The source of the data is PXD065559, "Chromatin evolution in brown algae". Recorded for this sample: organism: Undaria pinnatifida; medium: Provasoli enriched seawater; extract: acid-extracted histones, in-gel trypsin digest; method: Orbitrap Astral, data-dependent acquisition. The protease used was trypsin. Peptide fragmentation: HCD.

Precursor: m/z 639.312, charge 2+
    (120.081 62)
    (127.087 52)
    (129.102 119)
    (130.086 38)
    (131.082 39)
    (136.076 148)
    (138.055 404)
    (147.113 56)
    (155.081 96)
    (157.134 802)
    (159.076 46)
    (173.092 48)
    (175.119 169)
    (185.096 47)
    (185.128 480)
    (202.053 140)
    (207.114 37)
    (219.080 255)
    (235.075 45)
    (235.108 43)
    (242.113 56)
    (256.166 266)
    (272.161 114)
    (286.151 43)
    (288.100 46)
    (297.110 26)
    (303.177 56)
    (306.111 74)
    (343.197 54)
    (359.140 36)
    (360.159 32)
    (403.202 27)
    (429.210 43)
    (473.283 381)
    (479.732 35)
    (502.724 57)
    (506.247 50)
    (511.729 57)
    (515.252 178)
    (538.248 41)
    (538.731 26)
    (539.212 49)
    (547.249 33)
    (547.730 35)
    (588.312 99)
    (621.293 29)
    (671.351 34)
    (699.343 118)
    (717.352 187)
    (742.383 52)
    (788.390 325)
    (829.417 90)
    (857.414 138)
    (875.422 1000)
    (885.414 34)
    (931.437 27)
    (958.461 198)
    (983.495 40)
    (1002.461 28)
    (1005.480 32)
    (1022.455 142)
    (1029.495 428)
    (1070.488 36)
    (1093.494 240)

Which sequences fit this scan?
AIAM[+15.9949]SAT[+27.9949]DGLQR 90%

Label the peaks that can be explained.
131.082 int SA-CO, 157.134 a2, 159.076 int SA, 175.119 y1, 185.128 b2, 219.080 int AM[+15.9949], 235.075 int M[+15.9949]S, 256.166 b3, 286.151 y2-NH3, 288.100 int AM[+15.9949]S-H2O, 303.177 y2, 306.111 int AM[+15.9949]S, 403.202 b4, 429.210 y8-H2O++, 473.283 y4, 479.732 y9-CH4SO++, 502.724 y9-H2O++, 511.729 y9++, 515.252 y10-CH4SO++, 538.248 y10-H2O++, 547.249 y10++, 588.312 y5, 699.343 y6-H2O, 717.352 y6, 788.390 y7, 857.414 y8-H2O, 875.422 y8, 958.461 y9-CH4SO, 1022.455 y9, 1029.495 y10-CH4SO, 1093.494 y10

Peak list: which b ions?
b2, b3 and b4.